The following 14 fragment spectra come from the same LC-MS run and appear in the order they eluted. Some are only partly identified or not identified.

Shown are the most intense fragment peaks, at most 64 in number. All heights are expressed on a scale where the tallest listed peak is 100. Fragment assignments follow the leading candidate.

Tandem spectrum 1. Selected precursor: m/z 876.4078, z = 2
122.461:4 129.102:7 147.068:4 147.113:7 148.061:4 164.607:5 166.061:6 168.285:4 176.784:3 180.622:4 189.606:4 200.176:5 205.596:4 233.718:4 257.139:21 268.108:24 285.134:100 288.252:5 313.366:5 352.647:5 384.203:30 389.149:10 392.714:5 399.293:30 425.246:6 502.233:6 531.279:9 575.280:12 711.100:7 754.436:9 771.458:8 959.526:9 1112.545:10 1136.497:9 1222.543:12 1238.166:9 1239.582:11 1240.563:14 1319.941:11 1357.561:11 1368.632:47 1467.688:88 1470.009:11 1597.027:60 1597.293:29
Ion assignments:
mz,ion
147.113,y1 +K
531.279,y5
959.526,y10
1239.582,y12 +E(+21.98)E
1368.632,y13 +E
1467.688,y14 +V
285.134,b2 +FH
384.203,b3 +V
129.102,y1-H2O
1222.543,y12-NH3
257.139,a2
Proposed peptide: FHVEEEGKGVSPTGEK plus a sodium ion in place of a proton (+21.982 Da), site not determined 0.40

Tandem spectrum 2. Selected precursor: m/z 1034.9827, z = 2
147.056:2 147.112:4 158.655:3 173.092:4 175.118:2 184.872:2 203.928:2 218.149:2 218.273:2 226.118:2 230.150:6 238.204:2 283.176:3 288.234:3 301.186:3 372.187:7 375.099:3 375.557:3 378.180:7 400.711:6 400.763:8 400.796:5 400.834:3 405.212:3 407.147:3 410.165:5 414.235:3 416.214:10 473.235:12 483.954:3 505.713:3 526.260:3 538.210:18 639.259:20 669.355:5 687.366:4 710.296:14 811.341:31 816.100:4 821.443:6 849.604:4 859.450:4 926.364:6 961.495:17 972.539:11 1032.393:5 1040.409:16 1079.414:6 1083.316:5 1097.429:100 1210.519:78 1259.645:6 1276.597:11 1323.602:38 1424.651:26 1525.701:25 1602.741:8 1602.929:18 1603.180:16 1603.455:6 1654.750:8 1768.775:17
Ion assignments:
mz,ion
147.112,y1 +K
218.149,y2 +A
378.180,y3 +C(+57.02)
538.210,y4 +C(+57.02)
639.259,y5 +T
710.296,y6 +A
811.341,y7 +T
926.364,y8 +D
1040.409,y10 +GG
1097.429,y11 +G
1210.519,y12 +I
1323.602,y13 +I
1424.651,y14 +T
1525.701,y15 +T
1768.775,y18 +N(+0.98)GA
173.092,b2 +AT
301.186,b3 +K
416.214,b4 +N(+0.98)
473.235,b5 +G
859.450,b9
972.539,b10 +I
1079.414,y11-H2O
283.176,b3-H2O
526.260,b6-H2O
230.150,int TK
372.187,int KN(+0.98)GA
Proposed peptide: ATKN(+0.98)GATTIIGGGDTATC(+57.02)C(+57.02)AK 0.98

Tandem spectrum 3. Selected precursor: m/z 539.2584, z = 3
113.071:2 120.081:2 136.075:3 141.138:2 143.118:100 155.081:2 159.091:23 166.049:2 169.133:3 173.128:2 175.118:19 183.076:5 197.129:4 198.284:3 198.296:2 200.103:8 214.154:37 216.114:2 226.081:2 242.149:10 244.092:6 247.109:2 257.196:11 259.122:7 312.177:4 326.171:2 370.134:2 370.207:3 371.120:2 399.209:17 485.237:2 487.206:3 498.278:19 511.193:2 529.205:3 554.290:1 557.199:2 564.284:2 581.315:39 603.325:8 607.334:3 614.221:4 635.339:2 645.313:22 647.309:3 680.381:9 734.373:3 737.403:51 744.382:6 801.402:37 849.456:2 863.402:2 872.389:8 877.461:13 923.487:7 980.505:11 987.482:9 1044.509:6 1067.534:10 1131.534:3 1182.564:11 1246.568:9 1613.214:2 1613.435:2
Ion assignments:
mz,ion
175.118,y1 +R
312.177,y2 +H
399.209,y3 +S
498.278,y4 +V
645.313,y5 +M(+15.99)
744.382,y6 +V
801.402,y7 +G
987.482,y8 +W
1044.509,y9 +G
1131.534,y10 +S
1246.568,y11 +D
242.149,b2 +(+57.02)-LA
370.207,b3 +Q
485.237,b4 +D
872.389,b8
581.315,y5-CH4SO
680.381,y6-CH4SO
737.403,y7-CH4SO
923.487,y8-CH4SO
980.505,y9-CH4SO
1067.534,y10-CH4SO
1182.564,y11-CH4SO
143.118,a1
214.154,a2
200.103,int AQ
244.092,int QD
247.109,int VM(+15.99)
159.091,imm. W
Proposed peptide: (+57.02)-LAQDSGWGVM(+15.99)VSHR 0.70

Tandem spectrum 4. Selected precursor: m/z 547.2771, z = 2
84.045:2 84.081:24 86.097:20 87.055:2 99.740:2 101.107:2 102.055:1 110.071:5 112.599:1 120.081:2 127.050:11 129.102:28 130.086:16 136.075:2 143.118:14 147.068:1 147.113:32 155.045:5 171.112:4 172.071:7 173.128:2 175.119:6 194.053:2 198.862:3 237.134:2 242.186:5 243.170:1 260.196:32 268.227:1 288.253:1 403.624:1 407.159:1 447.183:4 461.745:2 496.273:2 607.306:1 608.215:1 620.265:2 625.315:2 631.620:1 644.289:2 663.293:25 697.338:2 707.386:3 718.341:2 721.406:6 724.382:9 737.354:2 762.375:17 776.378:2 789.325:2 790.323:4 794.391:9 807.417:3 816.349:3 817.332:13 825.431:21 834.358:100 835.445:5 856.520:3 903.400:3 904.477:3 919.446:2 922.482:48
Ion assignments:
mz,ion
147.113,y1 +K
260.196,y2 +L
496.273,y4 +VD(+21.98)
625.315,y5 +E
724.382,y6 +V
825.431,y7 +T
922.482,y8 +P
461.745,y8 2+
172.071,b2 +GN
834.358,b8
129.102,y1-H2O
130.086,y1-NH3
242.186,y2-H2O
243.170,y2-NH3
607.306,y5-H2O
807.417,y7-H2O
904.477,y8-H2O
155.045,b2-NH3
816.349,b8-H2O
817.332,b8-NH3
663.293,int PTVEVD(+21.98)
84.045,imm. E-H2O
84.081,imm. K-NH3
86.097,imm. L/I
87.055,imm. N
101.107,imm. K
102.055,imm. E
Proposed peptide: GNPTVEVDLK plus a sodium ion in place of a proton (+21.982 Da), site not determined 0.90

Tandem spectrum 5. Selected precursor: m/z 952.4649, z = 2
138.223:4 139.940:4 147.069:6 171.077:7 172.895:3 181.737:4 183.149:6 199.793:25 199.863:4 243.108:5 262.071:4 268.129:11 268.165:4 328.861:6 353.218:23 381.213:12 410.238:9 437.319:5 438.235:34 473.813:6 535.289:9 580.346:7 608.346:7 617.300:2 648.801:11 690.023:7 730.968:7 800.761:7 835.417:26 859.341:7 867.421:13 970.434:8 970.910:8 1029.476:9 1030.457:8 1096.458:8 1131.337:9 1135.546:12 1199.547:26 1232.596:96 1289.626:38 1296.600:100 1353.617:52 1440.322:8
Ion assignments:
mz,ion
1029.476,y10
1199.547,y12 +P(+15.99)G
1296.600,y13 +P
648.801,y13 2+
1353.617,y14 +G
867.421,y18 2+
438.235,b5
608.346,b7 +LG
1289.626,b14
1135.546,y12-CH4SO
1232.596,y13-CH4SO
835.417,y18-CH4SO 2+
410.238,a5
580.346,a7
171.077,int P(+15.99)G
268.129,int P(+15.99)GP
268.165,int GPL
381.213,int LP(+15.99)GP
535.289,int P(+15.99)GPLGP
Proposed peptide: GLP(+15.99)GPLGPP(+15.99)GPP(+15.99)GM(+15.99)TGPQGR 0.15 or GLPGP(+15.99)LGPP(+15.99)GPP(+15.99)GM(+15.99)TGPQGR 0.10
Localization is not certain.

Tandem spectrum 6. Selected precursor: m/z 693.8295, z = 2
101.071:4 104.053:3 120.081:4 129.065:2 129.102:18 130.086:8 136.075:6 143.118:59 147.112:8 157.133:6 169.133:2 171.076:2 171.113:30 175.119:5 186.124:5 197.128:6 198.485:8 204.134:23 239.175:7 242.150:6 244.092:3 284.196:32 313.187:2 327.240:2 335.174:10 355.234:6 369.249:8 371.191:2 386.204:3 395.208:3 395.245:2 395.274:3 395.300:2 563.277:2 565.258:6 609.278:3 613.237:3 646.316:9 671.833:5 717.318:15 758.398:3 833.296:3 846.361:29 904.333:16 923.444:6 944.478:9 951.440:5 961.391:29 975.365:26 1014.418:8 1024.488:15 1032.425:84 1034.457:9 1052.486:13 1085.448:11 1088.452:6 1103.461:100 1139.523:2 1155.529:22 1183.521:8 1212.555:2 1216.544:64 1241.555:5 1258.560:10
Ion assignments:
mz,ion
147.112,y1 +K
204.134,y2 +G
335.174,y3 +M
961.391,y9
1032.425,y10 +A
1103.461,y11 +A
1216.544,y12 +L
171.113,b2 +GI
284.196,b3 +L
355.234,b4 +A
563.277,b6 +AD(+21.98)
951.440,b10
1052.486,b11 +T
1183.521,b12 +M
129.102,y1-H2O
130.086,y1-NH3
186.124,y2-H2O
1014.418,y10-H2O
1085.448,y11-H2O
143.118,a2
327.240,a4
923.444,a10
1024.488,a11
1155.529,a12
369.249,int ILAA
104.053,imm. M
Proposed peptide: GILAADESTATMGK plus a sodium ion in place of a proton (+21.982 Da), site not determined 0.90
From protein: Fructose-bisphosphate aldolase (P53442); Residues: 29-42

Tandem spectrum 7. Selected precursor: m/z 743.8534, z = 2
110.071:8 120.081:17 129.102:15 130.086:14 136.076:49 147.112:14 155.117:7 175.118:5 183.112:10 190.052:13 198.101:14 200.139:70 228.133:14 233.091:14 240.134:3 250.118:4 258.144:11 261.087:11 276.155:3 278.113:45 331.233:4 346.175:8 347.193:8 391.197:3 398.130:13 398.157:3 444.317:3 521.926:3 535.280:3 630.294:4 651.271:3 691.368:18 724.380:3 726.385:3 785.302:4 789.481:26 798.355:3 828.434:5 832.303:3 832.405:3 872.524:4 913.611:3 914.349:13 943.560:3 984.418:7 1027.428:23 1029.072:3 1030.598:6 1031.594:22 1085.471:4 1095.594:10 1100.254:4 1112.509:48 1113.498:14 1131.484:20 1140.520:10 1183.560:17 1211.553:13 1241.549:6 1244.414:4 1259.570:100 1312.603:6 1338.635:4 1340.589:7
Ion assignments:
mz,ion
147.112,y1 +K
276.155,y2 +E
347.193,y3 +A
1112.509,y10
1259.570,y11 +F
630.294,y11 2+
228.133,b2 +NI
785.302,b7
914.349,b8 +E
1027.428,b9 +L
1140.520,b10 +I
1211.553,b11 +A
1340.589,b12 +E
129.102,y1-H2O
130.086,y1-NH3
258.144,y2-H2O
1241.549,y11-H2O
200.139,a2
1183.560,a11
1312.603,a12
120.081,imm. F
Proposed peptide: NIFGESDELIAEK, carrying a sodium ion in place of a proton (+21.982 Da) at an undetermined site 0.90

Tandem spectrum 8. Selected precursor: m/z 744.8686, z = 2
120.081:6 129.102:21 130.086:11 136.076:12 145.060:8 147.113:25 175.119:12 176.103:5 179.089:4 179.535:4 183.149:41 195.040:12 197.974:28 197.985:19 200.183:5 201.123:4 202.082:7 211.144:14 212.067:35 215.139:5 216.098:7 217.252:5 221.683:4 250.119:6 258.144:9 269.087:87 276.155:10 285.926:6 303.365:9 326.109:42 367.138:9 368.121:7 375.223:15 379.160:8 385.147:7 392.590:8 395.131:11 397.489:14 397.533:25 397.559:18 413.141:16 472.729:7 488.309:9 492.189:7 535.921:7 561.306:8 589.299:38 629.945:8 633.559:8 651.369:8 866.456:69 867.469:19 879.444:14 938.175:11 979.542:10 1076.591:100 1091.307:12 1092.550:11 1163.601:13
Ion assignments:
mz,ion
147.113,y1 +K
276.155,y2 +E
375.223,y3 +V
488.309,y4 +I
651.369,y5 +Y
866.456,y7 +TN
979.542,y8 +I
1076.591,y9 +P
212.067,b2 +N(-17.03)N
269.087,b3 +G
326.109,b4 +G
413.141,b5 +S
129.102,y1-H2O
130.086,y1-NH3
258.144,y2-H2O
195.040,b2-NH3
395.131,b5-H2O
492.189,b6-H2O
385.147,a5
145.060,int GS
183.149,int PI-CO
202.082,int GGS
211.144,int PI
215.139,int IT
216.098,int TN
379.160,int TNY
589.299,int PITNY
136.076,imm. Y
Proposed peptide: N(-17.03)NGGSPITNYIVEK 0.35 or NN(-17.03)GGSPITNYIVEK 0.35
Localization is not certain.

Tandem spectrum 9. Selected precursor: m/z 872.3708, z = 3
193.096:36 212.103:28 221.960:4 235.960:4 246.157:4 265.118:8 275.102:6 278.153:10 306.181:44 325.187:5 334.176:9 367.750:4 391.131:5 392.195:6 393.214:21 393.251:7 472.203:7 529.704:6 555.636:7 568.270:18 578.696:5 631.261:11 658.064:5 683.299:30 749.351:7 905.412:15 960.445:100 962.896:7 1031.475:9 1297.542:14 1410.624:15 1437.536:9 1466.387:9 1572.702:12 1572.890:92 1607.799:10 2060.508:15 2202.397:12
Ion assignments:
mz,ion
278.153,y2 +MK
392.195,y3 +N
749.351,y6 +IQ(+0.98)D
960.445,y8 +PN
1031.475,y9 +A
1437.536,b14
275.102,b2-H2O
631.261,b6-H2O
265.118,a2
325.187,int PNI
334.176,int YGL
472.203,int NIQ(+0.98)D
683.299,int PNIQ(+0.98)DN
Proposed peptide: EYGLDAC(+57.02)NVGDEGGFAPNIQ(+0.98)DNMK 0.40 or EYGLDAC(+57.02)NVGDEGGFAPN(+0.98)IQDNMK 0.30 or EYGLDAC(+57.02)NVGDEGGFAPNIQDN(+0.98)MK 0.15
Localization is not certain.

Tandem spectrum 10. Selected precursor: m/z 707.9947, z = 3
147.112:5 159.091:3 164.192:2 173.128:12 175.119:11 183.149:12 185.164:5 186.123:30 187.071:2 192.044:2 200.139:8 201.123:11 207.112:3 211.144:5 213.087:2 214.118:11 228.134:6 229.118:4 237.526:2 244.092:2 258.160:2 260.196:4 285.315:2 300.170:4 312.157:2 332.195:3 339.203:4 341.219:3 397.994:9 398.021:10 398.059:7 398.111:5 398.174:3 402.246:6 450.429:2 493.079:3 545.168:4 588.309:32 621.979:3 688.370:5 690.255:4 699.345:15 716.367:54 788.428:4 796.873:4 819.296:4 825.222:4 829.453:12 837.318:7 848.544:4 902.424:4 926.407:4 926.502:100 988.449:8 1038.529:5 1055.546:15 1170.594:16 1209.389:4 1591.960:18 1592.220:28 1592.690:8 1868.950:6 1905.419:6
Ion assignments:
mz,ion
175.119,y1 +R
402.246,y4 +AGV
588.309,y6 +GE
716.367,y7 +Q
829.453,y8 +I
926.502,y9 +P
1055.546,y10 +E
244.092,b2 +N(+0.98)Q
690.255,b6
837.318,b7 +F
699.345,y7-NH3
1038.529,y10-NH3
183.149,int PI-CO
187.071,int GE
201.123,int VE-CO
211.144,int PI
228.134,int AGV
229.118,int VE
339.203,int PIQ
Proposed peptide: N(+0.98)QNTC(+57.02)AFMVEPIQGEAGVR 0.75 or NQ(+0.98)NTC(+57.02)AFMVEPIQGEAGVR 0.15
Localization is not certain.

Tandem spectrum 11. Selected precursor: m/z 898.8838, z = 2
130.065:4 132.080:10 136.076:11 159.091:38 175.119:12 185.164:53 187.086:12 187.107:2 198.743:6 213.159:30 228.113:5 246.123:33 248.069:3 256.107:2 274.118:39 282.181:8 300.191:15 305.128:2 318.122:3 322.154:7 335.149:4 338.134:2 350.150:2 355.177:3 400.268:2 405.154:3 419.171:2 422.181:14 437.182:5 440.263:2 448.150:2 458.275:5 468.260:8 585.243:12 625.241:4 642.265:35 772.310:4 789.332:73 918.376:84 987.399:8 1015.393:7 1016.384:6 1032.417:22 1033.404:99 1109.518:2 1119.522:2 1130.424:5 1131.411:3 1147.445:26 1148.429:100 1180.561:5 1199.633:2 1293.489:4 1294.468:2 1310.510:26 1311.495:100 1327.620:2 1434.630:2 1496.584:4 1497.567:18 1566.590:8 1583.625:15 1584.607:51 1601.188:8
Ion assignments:
mz,ion
175.119,y1 +R
335.149,y2 +C(+57.02)
422.181,y3 +S
585.243,y4 +Y
642.265,y5 +G
789.332,y6 +F
918.376,y7 +E
1033.404,y8 +N(+0.98)
1148.429,y9 +D
1311.495,y10 +Y
1497.567,y11 +W
1584.607,y12 +S
213.159,b2 +LV
300.191,b3 +S
318.122,y2-NH3
405.154,y3-NH3
625.241,y5-NH3
772.310,y6-NH3
1015.393,y8-H2O
1016.384,y8-NH3
1130.424,y9-H2O
1131.411,y9-NH3
1293.489,y10-H2O
1294.468,y10-NH3
1566.590,y12-H2O
282.181,b3-H2O
468.260,b4-H2O
185.164,a2
187.107,int VS
246.123,int SW-CO
248.069,int SC(+57.02)
256.107,int SW-H2O
274.118,int SW
322.154,int WY-CO
350.150,int WY
419.171,int SWY-H2O
437.182,int SWY
136.076,imm. Y
159.091,imm. W
Proposed peptide: LVSWYDN(+0.98)EFGYSC(+57.02)R 0.99
From protein: Glyceraldehyde-3-phosphate dehydrogenase (P20287); Residues: 311-324

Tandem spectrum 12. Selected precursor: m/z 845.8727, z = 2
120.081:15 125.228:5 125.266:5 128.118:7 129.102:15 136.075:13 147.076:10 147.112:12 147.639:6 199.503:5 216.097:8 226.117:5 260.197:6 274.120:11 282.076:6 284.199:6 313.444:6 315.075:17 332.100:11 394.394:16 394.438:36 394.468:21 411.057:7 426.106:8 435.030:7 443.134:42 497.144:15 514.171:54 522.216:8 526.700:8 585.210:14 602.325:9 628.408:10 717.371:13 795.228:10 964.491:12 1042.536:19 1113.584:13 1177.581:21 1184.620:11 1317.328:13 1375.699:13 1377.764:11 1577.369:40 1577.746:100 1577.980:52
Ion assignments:
mz,ion
147.112,y1 +K
260.197,y2 +L
717.371,y6
1177.581,y10
332.100,b3 +C(+57.02)GN
443.134,b4 +Q(-17.03)
514.171,b5 +A
585.210,b6 +A
129.102,y1-H2O
1042.536,y9-CH4SO
1113.584,y10-CH4SO
1184.620,y11-CH4SO
315.075,b3-NH3
426.106,b4-NH3
497.144,b5-NH3
Proposed peptide: C(+57.02)GNQ(-17.03)AALM(+15.99)ELDDNLK 0.45 or C(+57.02)GN(-17.03)QAALM(+15.99)ELDDNLK 0.25
Localization is not certain.

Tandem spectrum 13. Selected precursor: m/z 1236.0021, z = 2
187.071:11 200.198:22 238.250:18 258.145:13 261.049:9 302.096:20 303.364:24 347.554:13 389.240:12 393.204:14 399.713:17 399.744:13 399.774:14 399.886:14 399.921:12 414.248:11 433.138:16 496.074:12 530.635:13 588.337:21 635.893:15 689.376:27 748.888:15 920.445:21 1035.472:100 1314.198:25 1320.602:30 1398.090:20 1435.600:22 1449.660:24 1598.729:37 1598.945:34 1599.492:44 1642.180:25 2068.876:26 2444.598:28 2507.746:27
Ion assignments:
mz,ion
389.240,y3 +LEK
588.337,y5 +QA
689.376,y6 +T
920.445,y8 +C(+57.02)A
1035.472,y9 +D
1320.602,y12 +DAV
187.071,b2 +N(+0.98)A
302.096,b3 +D
433.138,b4 +M
258.145,y2-H2O
Proposed peptide: N(+0.98)ADMSEDMQQDAVDC(+57.02)ATQALEK 0.90
From protein: Dynein light chain (A0A3Q0KV39); Residues: 10-31

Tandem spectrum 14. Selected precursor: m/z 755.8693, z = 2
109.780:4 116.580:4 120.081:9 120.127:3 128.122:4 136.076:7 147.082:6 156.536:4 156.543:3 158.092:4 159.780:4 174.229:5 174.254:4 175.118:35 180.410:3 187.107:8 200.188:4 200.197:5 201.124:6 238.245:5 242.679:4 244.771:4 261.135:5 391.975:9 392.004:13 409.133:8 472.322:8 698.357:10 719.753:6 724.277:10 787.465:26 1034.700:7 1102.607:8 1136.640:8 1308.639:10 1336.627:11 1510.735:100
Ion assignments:
mz,ion
175.118,y1 +R
472.322,y4 +ALI
787.465,y7 +SVE
1102.607,y10 +SLD
409.133,b4
724.277,b7 +SLD
1336.627,b13
158.092,y1-NH3
1510.735,p
Proposed peptide: DVGDSLDSVEALIR and a sodium ion in place of a proton (+21.982 Da), position not fixed by the fragments 0.40

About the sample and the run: Sample organism: Schistosoma mansoni. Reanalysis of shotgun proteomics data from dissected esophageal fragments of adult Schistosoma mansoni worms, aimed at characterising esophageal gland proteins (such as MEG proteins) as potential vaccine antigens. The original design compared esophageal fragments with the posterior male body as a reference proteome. Sample details: material: esophageal fragment of adult worm; time: adult, 45 days after mouse infection. Protein cleavage by trypsin. Spectra from Q Exactive HF.